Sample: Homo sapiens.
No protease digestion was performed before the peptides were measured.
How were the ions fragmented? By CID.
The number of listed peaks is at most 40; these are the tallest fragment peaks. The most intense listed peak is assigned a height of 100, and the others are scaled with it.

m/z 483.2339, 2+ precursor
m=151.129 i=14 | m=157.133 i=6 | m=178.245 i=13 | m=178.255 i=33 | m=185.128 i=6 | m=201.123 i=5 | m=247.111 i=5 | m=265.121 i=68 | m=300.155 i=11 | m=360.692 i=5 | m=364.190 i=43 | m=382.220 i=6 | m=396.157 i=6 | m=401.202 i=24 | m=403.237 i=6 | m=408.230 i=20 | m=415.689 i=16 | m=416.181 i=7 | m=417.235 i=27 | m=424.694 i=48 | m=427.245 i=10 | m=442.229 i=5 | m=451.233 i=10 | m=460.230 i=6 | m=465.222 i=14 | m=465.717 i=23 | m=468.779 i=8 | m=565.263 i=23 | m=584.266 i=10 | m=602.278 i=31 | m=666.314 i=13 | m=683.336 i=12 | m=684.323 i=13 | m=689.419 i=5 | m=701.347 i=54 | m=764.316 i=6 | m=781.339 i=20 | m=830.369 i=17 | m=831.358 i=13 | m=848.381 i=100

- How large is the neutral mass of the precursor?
  The value is 964.453 Da, the product of (m/z − 1.00728) and 2.

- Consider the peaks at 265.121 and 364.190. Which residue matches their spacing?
  Spacing 99.069 -> valine (V), residue mass 99.068.

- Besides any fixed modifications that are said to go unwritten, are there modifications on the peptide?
  Yes (oxidation on M8).

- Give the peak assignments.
  y2+ +M[Oxidation]V: 265.121
y3+ +V: 364.190
y5+ +SN: 565.263
y6+ +T: 666.314
y7+ +D: 781.339
b2+ +AL: 185.128
b3+ +D: 300.155
b4+ +T: 401.202
b6+ +SN: 602.278
b7+ +V: 701.347
b8+ +M[Oxidation]: 848.381
y2-CH4SO+: 201.123
y2-H2O+: 247.111
y7-NH3+: 764.316
b6-H2O+: 584.266
b7-H2O+: 683.336
b7-NH3+: 684.323
b8-H2O+: 830.369
b8-NH3+: 831.358
a2+: 157.133
p-CH4SO++: 451.233

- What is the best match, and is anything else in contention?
  ALDTSNVM[Oxidation]V
ID confidence: secure